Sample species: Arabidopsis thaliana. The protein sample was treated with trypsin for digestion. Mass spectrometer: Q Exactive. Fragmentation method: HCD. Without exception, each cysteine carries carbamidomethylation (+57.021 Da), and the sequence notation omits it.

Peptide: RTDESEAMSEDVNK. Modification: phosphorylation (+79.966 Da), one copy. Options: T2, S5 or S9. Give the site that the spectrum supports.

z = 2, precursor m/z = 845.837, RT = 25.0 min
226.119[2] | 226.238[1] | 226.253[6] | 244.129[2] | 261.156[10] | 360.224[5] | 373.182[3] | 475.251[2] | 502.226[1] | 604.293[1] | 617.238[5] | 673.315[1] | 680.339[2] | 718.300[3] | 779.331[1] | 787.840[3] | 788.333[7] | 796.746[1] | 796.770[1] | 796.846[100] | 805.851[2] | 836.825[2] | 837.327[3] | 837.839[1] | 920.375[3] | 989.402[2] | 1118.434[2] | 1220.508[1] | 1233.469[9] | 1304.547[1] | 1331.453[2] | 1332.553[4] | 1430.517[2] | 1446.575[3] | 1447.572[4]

The site that agrees with b6 at 718.300 and b8 at 920.375 is S9 and not S5. A modification at S9 accounts for b3 at 373.182, b6 at 718.300 and b8 at 920.375, whereas one at T2 does not. Result: site S9, RTDESEAMS(ph)EDVNK.

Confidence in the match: very strong, 99%
Assignments: 244.129 y2-NH3, 261.156 y2, 360.224 y3, 373.182 b3, 475.251 y4, 502.226 b4, 604.293 y5, 617.238 b11-H3PO4^2+, 673.315 y6-H3PO4, 718.300 b6, 796.846 prec-H3PO4^2+, 836.825 prec-H2O^2+, 837.327 prec-NH3^2+, 920.375 b8, 989.402 b9-H3PO4, 1118.434 b10-H3PO4, 1220.508 y11-H3PO4, 1233.469 b11-H3PO4, 1331.453 b11, 1430.517 b12, 1446.575 b13-H3PO4, 1447.572 b13-H3PO4 M+1